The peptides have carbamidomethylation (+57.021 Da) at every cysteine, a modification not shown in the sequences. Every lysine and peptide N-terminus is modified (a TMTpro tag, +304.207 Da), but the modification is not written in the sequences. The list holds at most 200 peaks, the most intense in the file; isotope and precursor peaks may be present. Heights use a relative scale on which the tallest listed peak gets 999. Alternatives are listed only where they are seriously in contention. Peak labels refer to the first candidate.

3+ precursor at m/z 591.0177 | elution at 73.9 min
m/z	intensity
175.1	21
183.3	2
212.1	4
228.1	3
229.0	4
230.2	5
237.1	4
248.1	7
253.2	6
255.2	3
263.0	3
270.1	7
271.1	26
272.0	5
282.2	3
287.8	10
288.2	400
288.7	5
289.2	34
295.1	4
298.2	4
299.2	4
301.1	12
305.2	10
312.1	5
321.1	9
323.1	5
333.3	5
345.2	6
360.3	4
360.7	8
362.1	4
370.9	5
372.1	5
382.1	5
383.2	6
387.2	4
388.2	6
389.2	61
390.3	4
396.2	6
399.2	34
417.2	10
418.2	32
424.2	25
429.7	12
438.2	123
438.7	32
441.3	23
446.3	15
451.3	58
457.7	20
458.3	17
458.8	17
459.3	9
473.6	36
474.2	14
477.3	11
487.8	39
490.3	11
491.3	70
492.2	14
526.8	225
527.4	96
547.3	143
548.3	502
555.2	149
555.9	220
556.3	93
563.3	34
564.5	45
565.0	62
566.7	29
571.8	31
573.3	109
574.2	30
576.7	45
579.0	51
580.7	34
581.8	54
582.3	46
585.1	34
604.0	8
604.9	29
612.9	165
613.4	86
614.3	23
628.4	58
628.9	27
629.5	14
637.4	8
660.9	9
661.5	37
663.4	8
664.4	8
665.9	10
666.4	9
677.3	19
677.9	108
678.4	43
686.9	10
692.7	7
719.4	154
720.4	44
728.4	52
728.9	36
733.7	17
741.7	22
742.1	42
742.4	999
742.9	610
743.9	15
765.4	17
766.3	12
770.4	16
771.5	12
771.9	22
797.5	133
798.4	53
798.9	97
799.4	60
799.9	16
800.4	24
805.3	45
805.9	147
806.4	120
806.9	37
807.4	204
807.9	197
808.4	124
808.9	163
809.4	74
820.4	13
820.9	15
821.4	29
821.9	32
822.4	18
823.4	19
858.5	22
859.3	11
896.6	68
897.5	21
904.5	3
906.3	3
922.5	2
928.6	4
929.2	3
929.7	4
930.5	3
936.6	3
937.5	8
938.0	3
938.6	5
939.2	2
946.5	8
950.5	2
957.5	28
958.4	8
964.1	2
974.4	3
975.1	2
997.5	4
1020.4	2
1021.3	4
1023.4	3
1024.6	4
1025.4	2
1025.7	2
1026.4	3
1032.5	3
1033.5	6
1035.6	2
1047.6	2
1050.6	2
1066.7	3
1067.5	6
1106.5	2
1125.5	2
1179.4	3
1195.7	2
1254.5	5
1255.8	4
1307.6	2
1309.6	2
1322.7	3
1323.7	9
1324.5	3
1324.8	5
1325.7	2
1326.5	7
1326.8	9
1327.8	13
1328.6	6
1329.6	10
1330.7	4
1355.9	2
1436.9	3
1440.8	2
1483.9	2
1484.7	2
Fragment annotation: 175.1 y1 +R | 288.2 y2 +I | 797.5 y7 | 896.6 y8 +V | 526.8 y9++ +R | 612.9 y11++ +GD | 418.2 b1 +L | 547.3 b2 +E | 719.4 b4 +GD | 438.2 b5++ +R | 487.8 b6++ +V | 571.8 b8++ +PA | 628.4 b9++ +L | 742.4 b11++ +VE | 798.9 b12++ +I | 271.1 y2-NH3 | 858.5 b5-NH3 | 677.9 b10++ or y12++ | 585.1 parent-H2O+++ | 720.4 b4 iso1 | 798.4 y7 iso1 | 859.3 b5-NH3 iso1 | 897.5 y8 iso1
Assignment: LEGDRVPALVEIR
Match probability: 99%
Chemical formula: C72[13C]7H136N20[15N]2O23
Calculated mass: 1770.0324 Da
Precursor error: -0.6 ppm
Share of listed intensity explained: 37%
Bonds covered: 9 of 12
Organism: Streptomyces formicae
Precursor neutral mass: 1770.031 Da

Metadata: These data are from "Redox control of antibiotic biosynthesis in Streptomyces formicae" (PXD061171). The sample analysed here came from Streptomyces formicae. Recorded for this sample: material: whole-cell biomass; medium: SFM agar; time: 5 days growth. Cleaved with trypsin. Instrument and fragmentation method: Orbitrap Eclipse, CID. Low-resolution MS/MS; allow 0.5 m/z on fragment masses.